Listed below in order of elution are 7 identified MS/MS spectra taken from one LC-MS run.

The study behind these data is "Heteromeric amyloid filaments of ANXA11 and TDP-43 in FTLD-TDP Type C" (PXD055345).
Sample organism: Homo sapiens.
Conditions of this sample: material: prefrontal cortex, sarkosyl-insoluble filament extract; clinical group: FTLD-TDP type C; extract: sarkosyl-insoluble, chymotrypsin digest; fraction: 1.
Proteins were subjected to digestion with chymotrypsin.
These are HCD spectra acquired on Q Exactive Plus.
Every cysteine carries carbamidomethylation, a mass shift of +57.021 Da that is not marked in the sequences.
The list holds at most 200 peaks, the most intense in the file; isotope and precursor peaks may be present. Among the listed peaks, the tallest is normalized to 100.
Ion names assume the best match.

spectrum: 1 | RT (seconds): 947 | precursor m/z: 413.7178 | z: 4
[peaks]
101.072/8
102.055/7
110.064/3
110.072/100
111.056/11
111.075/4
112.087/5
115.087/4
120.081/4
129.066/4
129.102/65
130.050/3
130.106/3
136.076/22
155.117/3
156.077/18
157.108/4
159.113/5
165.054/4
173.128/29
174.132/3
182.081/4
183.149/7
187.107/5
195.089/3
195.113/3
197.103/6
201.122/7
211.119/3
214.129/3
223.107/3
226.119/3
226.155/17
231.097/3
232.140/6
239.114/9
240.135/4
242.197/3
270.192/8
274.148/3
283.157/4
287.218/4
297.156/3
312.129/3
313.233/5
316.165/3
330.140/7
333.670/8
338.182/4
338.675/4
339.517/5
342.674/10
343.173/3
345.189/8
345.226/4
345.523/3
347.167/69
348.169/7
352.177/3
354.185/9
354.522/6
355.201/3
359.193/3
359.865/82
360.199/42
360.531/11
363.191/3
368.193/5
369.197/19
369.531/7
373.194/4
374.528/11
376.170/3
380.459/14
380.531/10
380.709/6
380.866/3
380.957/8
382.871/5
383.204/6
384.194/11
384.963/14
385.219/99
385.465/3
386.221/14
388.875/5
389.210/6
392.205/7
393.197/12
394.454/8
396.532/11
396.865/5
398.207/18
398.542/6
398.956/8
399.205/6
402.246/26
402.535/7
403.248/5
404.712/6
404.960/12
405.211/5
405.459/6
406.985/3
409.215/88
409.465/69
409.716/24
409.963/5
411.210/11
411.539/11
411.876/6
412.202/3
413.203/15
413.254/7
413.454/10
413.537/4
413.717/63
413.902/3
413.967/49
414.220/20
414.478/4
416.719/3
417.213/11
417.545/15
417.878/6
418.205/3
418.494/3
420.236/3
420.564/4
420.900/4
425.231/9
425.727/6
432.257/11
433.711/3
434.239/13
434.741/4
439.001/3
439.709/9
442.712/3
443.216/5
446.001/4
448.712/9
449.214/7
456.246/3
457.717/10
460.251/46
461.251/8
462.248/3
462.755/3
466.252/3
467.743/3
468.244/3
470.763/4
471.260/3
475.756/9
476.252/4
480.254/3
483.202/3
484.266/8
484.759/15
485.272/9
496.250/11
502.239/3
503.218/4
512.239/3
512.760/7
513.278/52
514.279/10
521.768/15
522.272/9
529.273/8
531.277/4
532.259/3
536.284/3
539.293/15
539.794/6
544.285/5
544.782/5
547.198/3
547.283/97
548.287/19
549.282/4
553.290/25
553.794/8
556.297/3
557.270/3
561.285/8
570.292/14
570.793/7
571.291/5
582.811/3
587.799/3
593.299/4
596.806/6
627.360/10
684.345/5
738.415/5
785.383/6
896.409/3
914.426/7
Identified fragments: 347.167 y3 +GRD, 460.251 y4 +I, 547.283 y5 +S, 274.148 y5²⁺, 684.345 y6 +H, 342.674 y6²⁺, 785.383 y7 +T, 393.197 y7²⁺, 914.426 y8 +E, 457.717 y8²⁺, 521.768 y9²⁺ +K, 570.292 y10²⁺ +P, 380.531 y10³⁺, 270.192 b2 +RI, 385.219 b3 +D, 513.278 b4 +Q, 434.239 b7²⁺ +PKE, 484.759 b8²⁺ +T, 553.290 b9²⁺ +H, 369.197 b9³⁺, 596.806 b10²⁺ +S, 398.207 b10³⁺, 330.140 y3-NH3, 529.273 y5-H2O, 333.670 y6-H2O²⁺, 384.194 y7-H2O²⁺, 448.712 y8-H2O²⁺, 512.760 y9-H2O²⁺, 561.285 y10-H2O²⁺, 368.193 b3-NH3, 496.250 b4-NH3, 593.299 b5-NH3, 297.156 b5-NH3²⁺, 425.231 b7-H2O²⁺, 475.756 b8-H2O²⁺, 476.252 b8-NH3²⁺, 544.285 b9-H2O²⁺, 544.782 b9-NH3²⁺, 587.799 b10-H2O²⁺, 242.197 a2, 409.215 p-H2O⁴⁺, 409.465 p-NH3⁴⁺, 413.717 p⁴⁺, 173.128 int SI-CO, 201.122 int SI, 211.119 int TH-CO, 214.129 int GR, 226.119 int QP, 226.155 int PK, 231.097 int ET, 239.114 int TH, 338.182 int HSI, 359.193 int KET, 456.246 int PKET, 101.072 Imm-Q, 102.055 Imm-E, 110.072 Imm-H, 112.087 Imm-R-NH3, 111.075 Imm-H M+1, 174.132 int SI-CO M+1, 343.173 y6²⁺ M+1, 348.169 y3 M+1, 369.531 b9³⁺ M+1, 380.866 y10³⁺ M+1, 386.221 b3 M+1, 398.542 b10³⁺ M+1, 409.716 p-NH3⁴⁺ M+1, 413.967 p⁴⁺ M+1, 414.220 p⁴⁺ M+2, 434.741 b7²⁺ M+1, 449.214 y8-H2O²⁺ M+1, 461.251 y4 M+1, 514.279 b4 M+1, 522.272 y9²⁺ M+1, 548.287 y5 M+1, 553.794 b9²⁺ M+1, 570.793 y10²⁺ M+1, 571.291 y10²⁺ M+2
Possible identities:
1. RIDQPKETHSIGRD (confidence 99%)

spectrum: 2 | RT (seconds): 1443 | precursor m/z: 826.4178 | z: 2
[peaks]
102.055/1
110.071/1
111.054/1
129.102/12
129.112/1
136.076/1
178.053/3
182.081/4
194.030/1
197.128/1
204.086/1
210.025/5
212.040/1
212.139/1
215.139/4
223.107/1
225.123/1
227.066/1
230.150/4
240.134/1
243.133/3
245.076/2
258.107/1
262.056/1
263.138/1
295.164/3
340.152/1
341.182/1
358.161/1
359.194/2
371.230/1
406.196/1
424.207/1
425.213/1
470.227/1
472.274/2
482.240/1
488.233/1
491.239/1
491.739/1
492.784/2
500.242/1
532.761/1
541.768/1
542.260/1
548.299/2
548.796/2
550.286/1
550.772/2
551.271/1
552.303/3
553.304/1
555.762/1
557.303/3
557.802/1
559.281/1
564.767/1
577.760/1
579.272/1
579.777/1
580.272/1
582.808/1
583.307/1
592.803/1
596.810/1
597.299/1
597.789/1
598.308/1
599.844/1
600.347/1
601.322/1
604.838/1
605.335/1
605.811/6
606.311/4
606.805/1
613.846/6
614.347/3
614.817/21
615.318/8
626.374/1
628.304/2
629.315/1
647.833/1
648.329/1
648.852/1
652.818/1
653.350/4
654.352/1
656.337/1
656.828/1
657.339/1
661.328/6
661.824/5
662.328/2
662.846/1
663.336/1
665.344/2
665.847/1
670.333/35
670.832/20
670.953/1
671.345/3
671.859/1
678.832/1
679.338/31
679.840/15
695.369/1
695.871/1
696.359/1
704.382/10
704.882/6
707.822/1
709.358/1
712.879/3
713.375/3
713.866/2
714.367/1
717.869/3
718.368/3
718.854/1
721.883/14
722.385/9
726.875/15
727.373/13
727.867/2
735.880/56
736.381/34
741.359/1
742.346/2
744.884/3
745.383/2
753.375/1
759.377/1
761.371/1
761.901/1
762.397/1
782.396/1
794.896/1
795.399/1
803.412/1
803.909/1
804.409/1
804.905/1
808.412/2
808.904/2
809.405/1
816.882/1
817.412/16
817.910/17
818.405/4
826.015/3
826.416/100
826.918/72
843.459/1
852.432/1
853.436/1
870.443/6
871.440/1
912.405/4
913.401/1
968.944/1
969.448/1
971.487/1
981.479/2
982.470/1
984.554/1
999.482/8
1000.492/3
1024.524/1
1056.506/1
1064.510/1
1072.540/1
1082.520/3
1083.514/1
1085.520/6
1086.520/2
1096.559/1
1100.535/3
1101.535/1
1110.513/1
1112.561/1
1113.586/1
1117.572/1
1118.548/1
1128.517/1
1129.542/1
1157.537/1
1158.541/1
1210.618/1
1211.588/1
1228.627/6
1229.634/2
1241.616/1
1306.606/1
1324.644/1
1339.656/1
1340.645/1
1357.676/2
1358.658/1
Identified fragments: 182.081 y1 +Y, 295.164 y2 +I, 424.207 y3 +E, 552.303 y4 +K, 653.350 y5 +T, 782.396 y6 +E, 1024.524 y8 +NK, 647.833 y10²⁺ +NR, 704.382 y11²⁺ +L, 761.901 y12²⁺ +D, 245.076 b2 +ED, 358.161 b3 +L, 628.304 b5 +NR, 742.346 b6 +N, 870.443 b7 +K, 999.482 b8 +E, 500.242 b8²⁺, 1100.535 b9 +T, 550.772 b9²⁺, 1228.627 b10 +K, 614.817 b10²⁺, 1357.676 b11 +E, 679.338 b11²⁺, 735.880 b12²⁺ +I, 406.196 y3-H2O, 695.871 y11-NH3²⁺, 753.375 y12-NH3²⁺, 227.066 b2-H2O, 340.152 b3-H2O, 852.432 b7-H2O, 981.479 b8-H2O, 491.239 b8-H2O²⁺, 1082.520 b9-H2O, 541.768 b9-H2O²⁺, 542.260 b9-NH3²⁺, 1210.618 b10-H2O, 1211.588 b10-NH3, 605.811 b10-H2O²⁺, 1339.656 b11-H2O, 1340.645 b11-NH3, 670.333 b11-H2O²⁺, 726.875 b12-H2O²⁺, 102.055 a1, 971.487 a8, 1072.540 a9, 817.412 p-H2O²⁺, 826.416 p²⁺, 212.139 int TK-H2O, 215.139 int EI-CO, 225.123 int EI-H2O, 230.150 int TK, 243.133 int EI, 341.182 int KET-H2O, 359.194 int KET, 371.230 int KEI, 472.274 int TKEI, 488.233 int ETKE, 129.112 Imm-R, 136.076 Imm-Y, 425.213 y3 M+1, 491.739 b8-H2O²⁺ M+1, 551.271 b9²⁺ M+1, 553.304 y4 M+1, 606.311 b10-H2O²⁺ M+1, 615.318 b10²⁺ M+1, 654.352 y5 M+1, 670.832 b11-H2O²⁺ M+1, 679.840 b11²⁺ M+1, 704.882 y11²⁺ M+1, 727.373 b12-H2O²⁺ M+1, 727.867 b12-H2O²⁺ M+2, 736.381 b12²⁺ M+1, 762.397 y12²⁺ M+1, 817.910 p-H2O²⁺ M+1, 818.405 p-H2O²⁺ M+2, 826.918 p²⁺ M+1, 853.436 b7-H2O M+1, 871.440 b7 M+1, 1000.492 b8 M+1, 1083.514 b9-H2O M+1, 1101.535 b9 M+1, 1229.634 b10 M+1
Possible identities:
1. EDLNRNKETKEIY (confidence 99%)

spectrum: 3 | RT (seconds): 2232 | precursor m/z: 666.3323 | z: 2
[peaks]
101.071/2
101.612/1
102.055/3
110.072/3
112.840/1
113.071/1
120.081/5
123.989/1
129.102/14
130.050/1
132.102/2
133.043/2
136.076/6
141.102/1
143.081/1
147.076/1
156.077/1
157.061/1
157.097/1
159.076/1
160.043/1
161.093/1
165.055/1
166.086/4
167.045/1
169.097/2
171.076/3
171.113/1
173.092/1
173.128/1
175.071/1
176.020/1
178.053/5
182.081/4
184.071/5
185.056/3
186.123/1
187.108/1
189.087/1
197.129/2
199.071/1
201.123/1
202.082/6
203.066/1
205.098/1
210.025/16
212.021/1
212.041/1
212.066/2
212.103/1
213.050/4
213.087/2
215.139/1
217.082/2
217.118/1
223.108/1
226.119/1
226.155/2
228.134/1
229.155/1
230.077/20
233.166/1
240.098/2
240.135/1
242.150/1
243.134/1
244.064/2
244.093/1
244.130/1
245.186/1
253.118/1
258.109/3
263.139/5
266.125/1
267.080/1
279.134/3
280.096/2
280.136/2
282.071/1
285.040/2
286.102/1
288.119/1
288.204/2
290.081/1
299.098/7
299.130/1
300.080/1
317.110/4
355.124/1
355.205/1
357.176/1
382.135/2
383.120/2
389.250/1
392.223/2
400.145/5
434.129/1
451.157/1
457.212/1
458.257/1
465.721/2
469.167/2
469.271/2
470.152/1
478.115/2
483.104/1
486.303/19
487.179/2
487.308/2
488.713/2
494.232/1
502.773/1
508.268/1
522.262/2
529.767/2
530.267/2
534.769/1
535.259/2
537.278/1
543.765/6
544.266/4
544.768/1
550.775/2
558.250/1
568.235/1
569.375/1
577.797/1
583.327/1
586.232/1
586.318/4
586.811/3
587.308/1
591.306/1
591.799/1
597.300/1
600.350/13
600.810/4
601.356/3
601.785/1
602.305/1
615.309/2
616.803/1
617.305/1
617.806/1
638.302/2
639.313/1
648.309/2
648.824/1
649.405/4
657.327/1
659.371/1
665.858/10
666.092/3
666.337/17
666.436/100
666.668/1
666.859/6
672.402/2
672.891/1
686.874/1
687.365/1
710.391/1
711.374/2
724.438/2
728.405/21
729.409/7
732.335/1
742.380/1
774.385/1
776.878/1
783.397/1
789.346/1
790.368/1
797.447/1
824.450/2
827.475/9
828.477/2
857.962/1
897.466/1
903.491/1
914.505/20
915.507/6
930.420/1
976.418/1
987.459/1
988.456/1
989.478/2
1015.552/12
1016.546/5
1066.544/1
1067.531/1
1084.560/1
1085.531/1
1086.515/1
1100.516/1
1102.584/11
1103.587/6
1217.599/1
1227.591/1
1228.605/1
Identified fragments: 132.102 y1 +L, 288.204 y2 +R, 389.250 y3 +T, 486.303 y4 +P, 600.350 y5 +N, 728.405 y6 +Q, 827.475 y7 +V, 914.505 y8 +S, 1015.552 y9 +T, 1102.584 y10 +S, 230.077 b2 +ND, 317.110 b3 +S, 710.391 y6-H2O, 711.374 y6-NH3, 212.066 b2-H2O, 213.050 b2-NH3, 299.098 b3-H2O, 300.080 b3-NH3, 400.145 b4-H2O, 487.179 b5-H2O, 202.082 a2, 657.327 p-H2O²⁺, 161.093 int ST-CO, 169.097 int SV-H2O, 171.076 int ST-H2O, 175.071 int DS-CO, 185.056 int DS-H2O, 187.108 int SV, 189.087 int ST, 203.066 int DS, 212.103 int NP, 228.134 int VQ, 101.071 Imm-Q, 487.308 y4 M+1, 601.356 y5 M+1, 729.409 y6 M+1, 828.477 y7 M+1, 915.507 y8 M+1, 1103.587 y10 M+1
Possible identities:
1. NDSTSVQNPTRL (confidence 99%)

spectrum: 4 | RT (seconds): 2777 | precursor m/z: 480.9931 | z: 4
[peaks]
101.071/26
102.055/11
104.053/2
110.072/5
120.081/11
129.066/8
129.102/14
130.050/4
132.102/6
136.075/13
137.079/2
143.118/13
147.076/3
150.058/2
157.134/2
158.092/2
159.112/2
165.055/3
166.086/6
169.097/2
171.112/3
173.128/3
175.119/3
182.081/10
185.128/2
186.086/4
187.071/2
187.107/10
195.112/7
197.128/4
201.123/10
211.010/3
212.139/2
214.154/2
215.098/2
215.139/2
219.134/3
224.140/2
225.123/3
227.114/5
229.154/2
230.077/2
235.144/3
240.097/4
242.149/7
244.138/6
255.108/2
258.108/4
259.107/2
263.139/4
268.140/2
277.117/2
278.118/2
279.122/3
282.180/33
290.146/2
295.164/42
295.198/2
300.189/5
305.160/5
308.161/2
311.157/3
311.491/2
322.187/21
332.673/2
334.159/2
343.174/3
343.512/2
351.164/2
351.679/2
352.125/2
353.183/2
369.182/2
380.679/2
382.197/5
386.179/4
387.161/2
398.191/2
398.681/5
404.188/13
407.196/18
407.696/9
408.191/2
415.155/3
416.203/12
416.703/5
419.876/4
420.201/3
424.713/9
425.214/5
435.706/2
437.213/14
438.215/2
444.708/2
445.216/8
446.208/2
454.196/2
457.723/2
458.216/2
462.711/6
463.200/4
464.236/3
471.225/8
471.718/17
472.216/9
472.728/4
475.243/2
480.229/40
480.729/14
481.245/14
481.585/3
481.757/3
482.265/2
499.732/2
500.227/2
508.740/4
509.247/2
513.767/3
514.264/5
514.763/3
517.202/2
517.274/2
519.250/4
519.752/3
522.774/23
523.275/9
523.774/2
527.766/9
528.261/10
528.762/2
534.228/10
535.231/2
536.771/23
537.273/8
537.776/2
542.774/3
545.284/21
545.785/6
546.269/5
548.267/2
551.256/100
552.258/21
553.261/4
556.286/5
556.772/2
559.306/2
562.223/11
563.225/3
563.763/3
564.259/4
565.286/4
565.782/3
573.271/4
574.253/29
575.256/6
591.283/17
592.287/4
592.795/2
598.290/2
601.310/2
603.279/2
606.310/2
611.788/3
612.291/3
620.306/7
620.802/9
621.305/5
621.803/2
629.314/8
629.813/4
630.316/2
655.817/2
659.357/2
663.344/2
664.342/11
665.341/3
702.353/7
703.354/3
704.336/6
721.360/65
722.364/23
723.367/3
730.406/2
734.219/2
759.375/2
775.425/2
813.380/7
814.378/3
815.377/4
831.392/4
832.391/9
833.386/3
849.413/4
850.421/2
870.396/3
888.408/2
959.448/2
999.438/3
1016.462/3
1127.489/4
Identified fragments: 166.086 y1 +F, 322.187 y2 +R, 437.213 y3 +D, 551.256 y4 +N, 664.342 y5 +L, 332.673 y5²⁺, 721.360 y6 +G, 849.413 y7 +Q, 244.138 b2 +SR, 445.216 b4 +SN, 574.253 b5 +E, 702.353 b6 +K, 351.679 b6²⁺, 831.392 b7 +E, 416.203 b7²⁺, 959.448 b8 +Q, 536.771 b9²⁺ +L, 629.314 b11²⁺ +QG, 419.876 b11³⁺, 305.160 y2-NH3, 534.228 y4-NH3, 704.336 y6-NH3, 832.391 y7-NH3, 601.310 y10-H2O²⁺, 227.114 b2-NH3, 279.122 b5-NH3²⁺, 813.380 b7-H2O, 407.196 b7-H2O²⁺, 471.225 b8-H2O²⁺, 471.718 b8-NH3²⁺, 527.766 b9-H2O²⁺, 528.261 b9-NH3²⁺, 620.306 b11-H2O²⁺, 620.802 b11-NH3²⁺, 143.118 int GL-CO, 158.092 int QG-CO, 171.112 int GL, 186.086 int QG, 214.154 int QL-CO, 230.077 int ND, 240.097 int EQ-H2O, 242.149 int QL, 258.108 int EQ, 386.179 int NDR, 101.071 Imm-Q, 102.055 Imm-E, 120.081 Imm-F, 407.696 b7-H2O²⁺ M+1, 416.703 b7²⁺ M+1, 438.215 y3 M+1, 472.216 b8-NH3²⁺ M+1, 528.762 b9-NH3²⁺ M+1, 535.231 y4-NH3 M+1, 537.273 b9²⁺ M+1, 537.776 b9²⁺ M+2, 552.258 y4 M+1, 553.261 y4 M+2, 575.256 b5 M+1, 621.305 b11-NH3²⁺ M+1, 621.803 b11-NH3²⁺ M+2, 629.813 b11²⁺ M+1, 630.316 b11²⁺ M+2, 665.341 y5 M+1, 703.354 b6 M+1, 722.364 y6 M+1, 723.367 y6 M+2, 814.378 b7-H2O M+1, 850.421 y7 M+1
Possible identities:
1. SRSNEKEQLQGLNDRF (confidence 99%)

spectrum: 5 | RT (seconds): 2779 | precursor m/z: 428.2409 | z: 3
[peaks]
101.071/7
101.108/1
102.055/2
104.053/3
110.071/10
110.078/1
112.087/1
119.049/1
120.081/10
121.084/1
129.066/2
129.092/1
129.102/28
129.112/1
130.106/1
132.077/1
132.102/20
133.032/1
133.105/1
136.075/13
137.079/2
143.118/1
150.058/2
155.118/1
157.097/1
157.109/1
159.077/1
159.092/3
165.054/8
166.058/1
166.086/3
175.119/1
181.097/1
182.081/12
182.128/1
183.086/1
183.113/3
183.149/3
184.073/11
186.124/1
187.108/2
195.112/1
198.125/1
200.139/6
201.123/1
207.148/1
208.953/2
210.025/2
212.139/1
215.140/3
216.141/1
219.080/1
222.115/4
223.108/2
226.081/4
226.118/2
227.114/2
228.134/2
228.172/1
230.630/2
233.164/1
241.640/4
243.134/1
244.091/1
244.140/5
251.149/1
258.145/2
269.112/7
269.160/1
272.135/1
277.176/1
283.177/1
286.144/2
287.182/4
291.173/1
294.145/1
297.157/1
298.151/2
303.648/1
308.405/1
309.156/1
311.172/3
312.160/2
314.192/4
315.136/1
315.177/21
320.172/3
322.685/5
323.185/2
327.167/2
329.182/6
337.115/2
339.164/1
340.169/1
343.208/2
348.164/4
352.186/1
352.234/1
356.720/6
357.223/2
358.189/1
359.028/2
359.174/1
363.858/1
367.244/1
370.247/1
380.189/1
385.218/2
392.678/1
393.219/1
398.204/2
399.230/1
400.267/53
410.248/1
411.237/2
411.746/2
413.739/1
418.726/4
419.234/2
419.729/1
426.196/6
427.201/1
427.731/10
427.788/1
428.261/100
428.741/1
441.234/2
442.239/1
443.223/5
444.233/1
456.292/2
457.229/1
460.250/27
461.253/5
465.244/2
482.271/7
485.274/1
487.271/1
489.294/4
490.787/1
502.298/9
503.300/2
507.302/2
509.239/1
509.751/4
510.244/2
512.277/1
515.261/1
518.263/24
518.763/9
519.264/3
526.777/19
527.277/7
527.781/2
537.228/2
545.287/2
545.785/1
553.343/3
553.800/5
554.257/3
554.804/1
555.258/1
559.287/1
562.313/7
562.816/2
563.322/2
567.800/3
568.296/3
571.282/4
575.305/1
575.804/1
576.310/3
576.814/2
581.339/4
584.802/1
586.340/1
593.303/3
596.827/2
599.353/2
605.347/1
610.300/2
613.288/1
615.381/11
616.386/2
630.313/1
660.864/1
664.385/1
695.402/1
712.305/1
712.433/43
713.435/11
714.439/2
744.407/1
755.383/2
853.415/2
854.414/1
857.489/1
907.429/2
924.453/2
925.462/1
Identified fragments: 132.102 y1 +L, 502.298 y4 +RDV, 615.381 y5 +I, 712.433 y6 +P, 356.720 y6²⁺, 200.139 b2 +KA, 329.182 b3 +E, 443.223 b4 +N, 222.115 b4²⁺, 571.282 b5 +Q, 286.144 b5²⁺, 526.777 b9²⁺, 576.310 b10²⁺ +V, 485.274 y4-NH3, 695.402 y6-NH3, 411.746 y7-H2O²⁺, 182.128 b2-H2O, 183.113 b2-NH3, 311.172 b3-H2O, 426.196 b4-NH3, 554.257 b5-NH3, 518.263 b9-NH3²⁺, 567.800 b10-NH3²⁺, 101.108 a1, 367.244 int PIR, 385.218 int IRD, 482.271 int PIRD, 581.339 int PIRDV, 101.071 Imm-Q, 102.055 Imm-E, 112.087 Imm-R-NH3, 129.112 Imm-R, 133.105 y1 M+1, 357.223 y6²⁺ M+1, 427.201 b4-NH3 M+1, 503.300 y4 M+1, 518.763 b9-NH3²⁺ M+1, 519.264 b9-NH3²⁺ M+2, 527.277 b9²⁺ M+1, 527.781 b9²⁺ M+2, 555.258 b5-NH3 M+1, 568.296 b10-NH3²⁺ M+1, 576.814 b10²⁺ M+1, 616.386 y5 M+1, 713.435 y6 M+1, 714.439 y6 M+2
Possible identities:
1. KAENQPIRDVL (confidence 99%)

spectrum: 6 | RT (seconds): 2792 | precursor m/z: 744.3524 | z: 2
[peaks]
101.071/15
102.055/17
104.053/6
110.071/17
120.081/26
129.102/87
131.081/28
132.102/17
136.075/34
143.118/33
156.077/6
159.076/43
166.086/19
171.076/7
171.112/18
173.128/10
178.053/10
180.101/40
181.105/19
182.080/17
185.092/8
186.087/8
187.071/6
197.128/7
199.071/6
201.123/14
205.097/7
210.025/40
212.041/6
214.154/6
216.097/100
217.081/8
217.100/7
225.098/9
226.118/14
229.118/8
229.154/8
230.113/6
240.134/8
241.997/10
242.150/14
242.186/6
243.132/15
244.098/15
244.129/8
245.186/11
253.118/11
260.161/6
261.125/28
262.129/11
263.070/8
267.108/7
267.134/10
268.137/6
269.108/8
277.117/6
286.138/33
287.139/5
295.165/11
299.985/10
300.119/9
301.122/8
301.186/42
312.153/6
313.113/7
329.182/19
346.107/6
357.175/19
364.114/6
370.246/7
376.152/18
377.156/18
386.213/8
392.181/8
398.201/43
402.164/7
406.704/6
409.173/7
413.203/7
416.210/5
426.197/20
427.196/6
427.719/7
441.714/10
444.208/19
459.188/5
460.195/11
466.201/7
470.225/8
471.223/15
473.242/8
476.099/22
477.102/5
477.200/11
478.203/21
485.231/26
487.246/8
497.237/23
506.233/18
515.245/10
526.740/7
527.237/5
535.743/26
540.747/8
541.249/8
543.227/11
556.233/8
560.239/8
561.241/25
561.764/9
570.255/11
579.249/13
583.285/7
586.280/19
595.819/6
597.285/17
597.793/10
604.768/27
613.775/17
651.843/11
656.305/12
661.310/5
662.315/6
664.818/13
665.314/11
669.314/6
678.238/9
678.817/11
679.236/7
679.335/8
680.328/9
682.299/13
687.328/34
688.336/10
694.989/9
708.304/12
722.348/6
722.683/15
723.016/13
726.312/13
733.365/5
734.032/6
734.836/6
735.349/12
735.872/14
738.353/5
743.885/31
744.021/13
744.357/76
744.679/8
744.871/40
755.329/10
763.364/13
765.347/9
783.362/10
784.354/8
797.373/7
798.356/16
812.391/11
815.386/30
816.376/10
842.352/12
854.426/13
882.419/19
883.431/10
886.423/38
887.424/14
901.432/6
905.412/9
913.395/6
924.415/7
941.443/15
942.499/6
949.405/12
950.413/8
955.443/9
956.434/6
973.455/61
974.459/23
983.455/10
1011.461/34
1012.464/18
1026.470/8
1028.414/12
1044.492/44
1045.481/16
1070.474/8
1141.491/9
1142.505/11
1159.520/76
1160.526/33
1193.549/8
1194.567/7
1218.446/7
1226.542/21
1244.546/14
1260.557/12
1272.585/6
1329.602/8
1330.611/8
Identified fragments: 132.102 y1 +L, 398.201 y3 +HE, 485.231 y4 +S, 586.280 y5 +T, 687.328 y6 +T, 815.386 y7 +Q, 886.423 y8 +A, 973.455 y9 +S, 1044.492 y10 +A, 1159.520 y11 +D, 159.076 b2 +SA, 216.097 b3 +G, 329.182 b4 +L, 444.208 b5 +D, 515.245 b6 +A, 243.132 y2-H2O, 669.314 y6-H2O, 797.373 y7-H2O, 798.356 y7-NH3, 955.443 y9-H2O, 956.434 y9-NH3, 656.305 y13-H2O²⁺, 426.197 b5-H2O, 497.237 b6-H2O, 783.362 b9-H2O, 131.081 a2, 301.186 a4, 416.210 a5, 487.246 a6, 735.349 p-H2O²⁺, 230.113 int ASA, 242.150 int AGL, 286.138 int GLD, 357.175 int AGLD, 427.196 int TTSH, 101.071 Imm-Q, 102.055 Imm-E, 110.071 Imm-H, 217.100 b3 M+1, 287.139 int GLD M+1, 688.336 y6 M+1, 887.424 y8 M+1, 974.459 y9 M+1, 1160.526 y11 M+1
Possible identities:
1. SAGLDASAQTTSHEL (confidence 99%)

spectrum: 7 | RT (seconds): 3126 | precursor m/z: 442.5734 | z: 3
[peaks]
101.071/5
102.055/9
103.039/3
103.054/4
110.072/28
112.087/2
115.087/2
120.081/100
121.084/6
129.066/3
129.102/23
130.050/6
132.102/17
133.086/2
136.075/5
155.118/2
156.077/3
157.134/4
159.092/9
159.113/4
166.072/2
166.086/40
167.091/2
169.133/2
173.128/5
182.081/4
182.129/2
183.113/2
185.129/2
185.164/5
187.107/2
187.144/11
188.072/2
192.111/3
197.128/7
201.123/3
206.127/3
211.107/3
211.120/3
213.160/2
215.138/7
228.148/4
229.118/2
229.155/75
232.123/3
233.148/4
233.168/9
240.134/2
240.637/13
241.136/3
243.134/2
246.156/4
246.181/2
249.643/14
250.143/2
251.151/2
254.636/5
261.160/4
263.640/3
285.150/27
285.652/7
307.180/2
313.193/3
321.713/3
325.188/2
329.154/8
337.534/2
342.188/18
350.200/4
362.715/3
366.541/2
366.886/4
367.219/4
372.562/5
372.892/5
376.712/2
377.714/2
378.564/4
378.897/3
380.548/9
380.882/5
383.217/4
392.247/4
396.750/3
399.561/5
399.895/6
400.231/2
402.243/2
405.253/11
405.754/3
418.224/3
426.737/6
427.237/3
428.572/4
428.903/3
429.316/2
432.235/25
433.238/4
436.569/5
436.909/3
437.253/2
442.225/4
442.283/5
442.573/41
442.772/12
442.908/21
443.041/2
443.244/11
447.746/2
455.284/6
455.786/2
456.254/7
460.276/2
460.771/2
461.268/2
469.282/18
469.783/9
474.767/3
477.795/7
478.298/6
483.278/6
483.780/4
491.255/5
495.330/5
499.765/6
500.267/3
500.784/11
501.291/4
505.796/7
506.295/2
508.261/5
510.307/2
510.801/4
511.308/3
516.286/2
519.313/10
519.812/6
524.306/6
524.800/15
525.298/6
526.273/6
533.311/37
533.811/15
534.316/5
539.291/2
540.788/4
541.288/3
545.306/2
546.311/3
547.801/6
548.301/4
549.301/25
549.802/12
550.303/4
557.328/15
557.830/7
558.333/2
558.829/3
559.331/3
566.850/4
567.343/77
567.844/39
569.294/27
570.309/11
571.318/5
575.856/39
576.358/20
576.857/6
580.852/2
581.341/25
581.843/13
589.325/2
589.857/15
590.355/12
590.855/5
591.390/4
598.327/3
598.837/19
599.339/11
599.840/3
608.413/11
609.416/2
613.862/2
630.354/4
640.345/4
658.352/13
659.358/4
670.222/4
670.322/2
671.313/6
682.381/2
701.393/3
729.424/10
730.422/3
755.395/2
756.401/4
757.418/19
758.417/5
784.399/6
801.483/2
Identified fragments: 432.235 y3 +ARW, 569.294 y4 +H, 285.150 y4²⁺, 755.395 y6 +SV, 499.765 y8²⁺ +RS, 549.301 y9²⁺ +V, 598.837 y10²⁺ +V, 399.561 y10³⁺, 130.050 b1 +[+42.0106]-S, 229.118 b2 +V, 658.352 b6, 757.418 b7 +V, 447.746 b8²⁺ +H, 491.255 y8-NH3²⁺, 540.788 y9-NH3²⁺, 211.107 b2-H2O, 640.345 b6-H2O, 102.055 a1, 201.123 a2, 630.354 a6, 729.424 a7, 436.569 p-H2O³⁺, 442.573 p³⁺, 110.072 Imm-H, 112.087 Imm-R-NH3, 159.092 Imm-W, 285.652 y4²⁺ M+1, 399.895 y10³⁺ M+1, 400.231 y10³⁺ M+2, 433.238 y3 M+1, 442.908 p³⁺ M+1, 443.244 p³⁺ M+2, 500.267 y8²⁺ M+1, 541.288 y9-NH3²⁺ M+1, 549.802 y9²⁺ M+1, 550.303 y9²⁺ M+2, 599.339 y10²⁺ M+1, 599.840 y10²⁺ M+2, 659.358 b6 M+1, 730.422 a7 M+1, 758.417 b7 M+1
Possible identities:
1. [+42.0106]-SVVRSSVHARW (confidence 99%)